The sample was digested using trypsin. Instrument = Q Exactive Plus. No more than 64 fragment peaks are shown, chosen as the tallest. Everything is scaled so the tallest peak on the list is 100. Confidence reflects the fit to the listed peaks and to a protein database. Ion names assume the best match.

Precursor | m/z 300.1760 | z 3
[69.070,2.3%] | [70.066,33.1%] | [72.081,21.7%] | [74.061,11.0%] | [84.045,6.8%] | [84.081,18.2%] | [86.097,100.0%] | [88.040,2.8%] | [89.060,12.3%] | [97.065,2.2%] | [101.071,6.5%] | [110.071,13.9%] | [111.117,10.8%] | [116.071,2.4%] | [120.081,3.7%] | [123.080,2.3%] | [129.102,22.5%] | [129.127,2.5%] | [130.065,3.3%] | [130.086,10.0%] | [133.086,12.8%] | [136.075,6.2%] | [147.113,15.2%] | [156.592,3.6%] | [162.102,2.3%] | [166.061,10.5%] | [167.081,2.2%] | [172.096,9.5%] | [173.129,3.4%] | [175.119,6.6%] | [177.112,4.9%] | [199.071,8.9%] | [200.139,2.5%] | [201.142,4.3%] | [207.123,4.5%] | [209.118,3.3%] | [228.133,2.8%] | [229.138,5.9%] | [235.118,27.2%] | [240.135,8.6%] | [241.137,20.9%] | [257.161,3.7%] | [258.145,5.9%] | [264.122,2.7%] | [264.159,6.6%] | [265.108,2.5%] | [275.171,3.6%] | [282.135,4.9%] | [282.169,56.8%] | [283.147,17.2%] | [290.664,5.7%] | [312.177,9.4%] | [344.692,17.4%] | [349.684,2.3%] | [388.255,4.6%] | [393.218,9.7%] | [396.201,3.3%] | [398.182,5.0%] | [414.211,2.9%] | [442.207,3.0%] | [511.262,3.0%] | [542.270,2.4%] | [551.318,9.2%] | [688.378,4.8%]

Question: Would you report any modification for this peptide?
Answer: No, nothing to report.

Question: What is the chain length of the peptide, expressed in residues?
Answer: Length: 7 residues.

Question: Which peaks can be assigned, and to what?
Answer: 147.113 [y1 +K]; 74.061 [y1++]; 275.171 [y2 +Q]; 388.255 [y3 +L]; 551.318 [y4 +Y]; 688.378 [y5 +H]; 344.692 [y5++]; 393.218 [y6++ +P]; 511.262 [b4]; 129.102 [y1-H2O]; 130.086 [y1-NH3]; 257.161 [y2-H2O]; 258.145 [y2-NH3]; 398.182 [PHY internal]; 414.211 [HYL internal]; 542.270 [HYLQ internal]; 70.066 [imm. P]; 84.045 [imm. Q-NH3]; 84.081 [imm. K-NH3]; 86.097 [imm. L/I]; 101.071 [imm. Q]; 110.071 [imm. H]; 136.075 [imm. Y]

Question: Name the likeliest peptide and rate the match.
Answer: LPHYLQK (very strong, 99%)

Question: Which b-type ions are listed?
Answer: b4.

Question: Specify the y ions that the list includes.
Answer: y1, y2, y3, y4, y5 and y6.

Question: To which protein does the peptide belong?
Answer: CTP synthase 1 (Ctps1, P70698), residues 551 to 557.